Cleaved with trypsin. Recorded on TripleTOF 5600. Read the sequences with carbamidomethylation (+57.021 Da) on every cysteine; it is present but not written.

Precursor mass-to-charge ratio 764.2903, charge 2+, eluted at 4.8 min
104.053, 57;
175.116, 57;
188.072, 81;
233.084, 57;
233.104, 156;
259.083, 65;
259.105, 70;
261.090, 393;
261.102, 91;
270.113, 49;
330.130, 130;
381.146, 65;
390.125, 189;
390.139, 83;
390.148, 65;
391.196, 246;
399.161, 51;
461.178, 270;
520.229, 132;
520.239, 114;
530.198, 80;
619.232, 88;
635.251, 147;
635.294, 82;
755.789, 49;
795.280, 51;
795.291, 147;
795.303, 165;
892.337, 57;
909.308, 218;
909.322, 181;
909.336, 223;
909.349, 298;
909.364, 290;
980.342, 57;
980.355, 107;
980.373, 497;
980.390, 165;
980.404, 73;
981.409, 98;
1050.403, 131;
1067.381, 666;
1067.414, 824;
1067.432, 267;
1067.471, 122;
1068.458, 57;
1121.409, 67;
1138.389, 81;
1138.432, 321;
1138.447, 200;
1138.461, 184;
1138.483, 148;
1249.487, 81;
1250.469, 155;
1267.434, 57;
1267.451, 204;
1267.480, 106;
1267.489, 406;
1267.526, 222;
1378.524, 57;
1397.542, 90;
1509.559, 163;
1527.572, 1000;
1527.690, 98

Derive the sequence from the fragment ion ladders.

Precursor m/z = 764.2903, charge = 2+, neutral mass = 1526.566 Da.

The y series is read from the C-terminus and starts from water plus a proton (19.018):
y1 175.116: +156.098 = R
y3 391.196: +216.080 = a gap that could be D + T, or E + S
y4 520.239: +129.043 = E
y5 635.251: +115.012 = D
y6 795.291: +160.040 = C(+57.02)
y7 909.336: +114.045 = N
y8 980.373: +71.037 = A
y9 1067.414: +87.041 = S
y10 1138.447: +71.033 = A
y11 1267.489: +129.042 = E
What is left from the last y ion to MH+: 260.08 = a gap that could be E + M

The b ions, taken from the N-terminus, build up from a proton (1.007):
b2 261.090: +260.083 = a gap that could be E + M
b3 390.139: +129.049 = E
b4 461.178: +71.039 = A
b6 619.232: +158.054 = a gap that could be A + S, or G + T

Reading, N- to C-terminus: [260.083]EASANCDE[216.080]R (unresolved stretches are given as masses).

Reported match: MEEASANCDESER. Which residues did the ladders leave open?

ME weighs 260.083, for the gap of 260.083.
SE weighs 216.075, for the gap of 216.080.
Calculated mass 1526.561 Da; observed 1526.566 Da.

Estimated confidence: 0.99
Fragment annotation:
175.116 → y1 +R
391.196 → y3 +SE
520.239 → y4 +E
635.251 → y5 +D
795.291 → y6 +C
909.336 → y7 +N
980.373 → y8 +A
1067.414 → y9 +S
1138.447 → y10 +A
1267.489 → y11 +E
261.090 → b2 +ME
390.139 → b3 +E
461.178 → b4 +A
619.232 → b6 +SA
1121.409 → y10-NH3
1249.487 → y11-H2O
1250.469 → y11-NH3
1378.524 → y12-H2O
530.198 → b5-H2O
755.789 → prec-NH3²⁺
1527.572 → prec
330.130 → internal EEA
104.053 → M immonium